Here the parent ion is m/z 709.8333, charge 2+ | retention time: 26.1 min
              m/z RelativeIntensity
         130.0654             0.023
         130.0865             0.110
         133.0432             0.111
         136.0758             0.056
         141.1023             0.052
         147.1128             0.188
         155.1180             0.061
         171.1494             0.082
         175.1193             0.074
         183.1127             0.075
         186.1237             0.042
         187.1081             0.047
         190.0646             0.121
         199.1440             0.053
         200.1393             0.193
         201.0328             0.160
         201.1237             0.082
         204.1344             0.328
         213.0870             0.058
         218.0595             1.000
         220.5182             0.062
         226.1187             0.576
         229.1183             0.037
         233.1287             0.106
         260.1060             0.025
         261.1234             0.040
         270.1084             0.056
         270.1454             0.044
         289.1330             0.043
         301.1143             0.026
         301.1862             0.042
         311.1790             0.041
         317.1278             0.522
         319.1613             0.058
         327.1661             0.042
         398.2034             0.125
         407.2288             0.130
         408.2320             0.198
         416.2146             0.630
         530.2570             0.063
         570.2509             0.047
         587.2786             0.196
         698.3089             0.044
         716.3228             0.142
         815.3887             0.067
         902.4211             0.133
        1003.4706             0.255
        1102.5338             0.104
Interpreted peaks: 147.1128 = y1 +K, 204.1344 = y2 +G, 319.1613 = y3 +D, 416.2146 = y4 +P, 530.2570 = y5 +N, 587.2786 = y6 +G, 716.3228 = y7 +E, 815.3887 = y8 +V, 902.4211 = y9 +S, 1102.5338 = y11 +VT, 218.0595 = b2 +GC(cam), 317.1278 = b3 +V, 130.0865 = y1-NH3, 186.1237 = y2-H2O, 187.1081 = y2-NH3, 398.2034 = y4-H2O, 570.2509 = y6-NH3, 698.3089 = y7-H2O, 190.0646 = a2, 289.1330 = a3, 171.1494 = internal-VV-CO, 183.1127 = internal-VT-H2O, 199.1440 = internal-VV, 201.1237 = internal-VT, 213.0870 = internal-PD, 229.1183 = internal-VE, 260.1060 = internal-C(cam)V, 270.1084 = internal-PDG, 301.1143 = internal-EGN, 133.0432 = immonium C(cam)
Likeliest peptide: GC(cam)VVTSVEGNPDGK - 0.99
Modified residues: carbamidomethylation on C2 | Monoisotopic mass: 1417.6507 Da | Backbone bonds with an ion: 11 of 13 | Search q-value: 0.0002

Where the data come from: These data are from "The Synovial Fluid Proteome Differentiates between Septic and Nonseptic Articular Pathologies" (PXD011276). The sample was prepared from Equus caballus. The sample: material: synovial fluid; health: healthy; collection: post mortem, abattoir; extract: ProteoMiner low-abundance protein enrichment, on-bead tryptic digest. Protease: trypsin. For these measurements the instrument was Q Exactive.